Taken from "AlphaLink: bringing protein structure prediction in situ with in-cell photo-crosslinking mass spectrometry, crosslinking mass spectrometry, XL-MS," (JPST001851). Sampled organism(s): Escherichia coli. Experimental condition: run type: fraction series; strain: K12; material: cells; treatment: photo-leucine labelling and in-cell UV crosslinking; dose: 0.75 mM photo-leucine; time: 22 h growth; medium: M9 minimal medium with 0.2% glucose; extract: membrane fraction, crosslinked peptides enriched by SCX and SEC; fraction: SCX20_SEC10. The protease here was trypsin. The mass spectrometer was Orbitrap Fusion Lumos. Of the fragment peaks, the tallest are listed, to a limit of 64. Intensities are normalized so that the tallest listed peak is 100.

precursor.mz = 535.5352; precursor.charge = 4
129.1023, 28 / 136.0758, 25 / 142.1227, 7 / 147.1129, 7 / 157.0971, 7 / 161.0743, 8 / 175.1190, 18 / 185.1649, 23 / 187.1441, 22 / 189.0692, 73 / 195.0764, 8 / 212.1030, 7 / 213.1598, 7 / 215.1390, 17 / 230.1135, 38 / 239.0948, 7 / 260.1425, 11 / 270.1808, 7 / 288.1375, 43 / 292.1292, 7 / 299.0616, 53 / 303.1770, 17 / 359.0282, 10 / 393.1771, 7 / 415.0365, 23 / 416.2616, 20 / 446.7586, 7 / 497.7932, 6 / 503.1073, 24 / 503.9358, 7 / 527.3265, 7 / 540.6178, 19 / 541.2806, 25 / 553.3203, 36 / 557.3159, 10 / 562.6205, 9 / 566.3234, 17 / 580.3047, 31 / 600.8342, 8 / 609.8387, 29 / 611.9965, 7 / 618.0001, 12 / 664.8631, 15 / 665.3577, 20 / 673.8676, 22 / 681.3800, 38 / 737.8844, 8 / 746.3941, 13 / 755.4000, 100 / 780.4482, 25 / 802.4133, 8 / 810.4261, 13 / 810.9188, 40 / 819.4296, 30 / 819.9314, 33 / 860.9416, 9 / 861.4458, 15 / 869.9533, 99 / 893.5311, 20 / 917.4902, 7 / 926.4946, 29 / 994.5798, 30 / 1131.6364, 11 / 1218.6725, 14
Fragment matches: 175.1190 y1; 303.1770 y2; 416.2616 y3; 553.3203 y4; 681.3800 y5; 780.4482 y6; 893.5311 y7; 994.5798 y8; 497.7932 y8²⁺; 1131.6364 y9; 566.3234 y9²⁺; 1218.6725 y10; 609.8387 y10²⁺; 673.8676 y11²⁺; 755.4000 y12²⁺; 503.9358 y12³⁺; 819.4296 y13²⁺; 869.9533 y14²⁺; 580.3047 y14³⁺; 926.4946 y15²⁺; 618.0001 y15³⁺; 189.0692 b2; 288.1375 b3; 557.3159 y9-H2O²⁺; 600.8342 y10-H2O²⁺; 664.8631 y11-H2O²⁺; 665.3577 y11-NH3²⁺; 746.3941 y12-H2O²⁺; 810.4261 y13-H2O²⁺; 810.9188 y13-NH3²⁺; 860.9416 y14-H2O²⁺; 861.4458 y14-NH3²⁺; 917.4902 y15-H2O²⁺; 161.0743 a2; 260.1425 a3; 129.1023 GV-CO internal; 157.0971 GV internal; 185.1649 VI-CO internal; 187.1441 IT-CO internal; 212.1030 TQ-H2O internal; 213.1598 VI internal; 215.1390 IT internal; 230.1135 TQ internal; 270.1808 GVI internal; 292.1292 QY internal; 393.1771 TQY internal; 136.0758 imm Y; 819.9314 y13²⁺ isotope
Possible peptides:
* MGVITQYQSHTLVQHIQR, probability 0.99
Modified residues: none
Monoisotopic mass: 2138.1055 Da
Error: +2.9 ppm
Matched intensity: 83%
Backbone bonds with an ion: 16 of 17
Taxon: Escherichia coli
Measured neutral mass: 2138.112 Da
Stretches of unproven order: M1-G2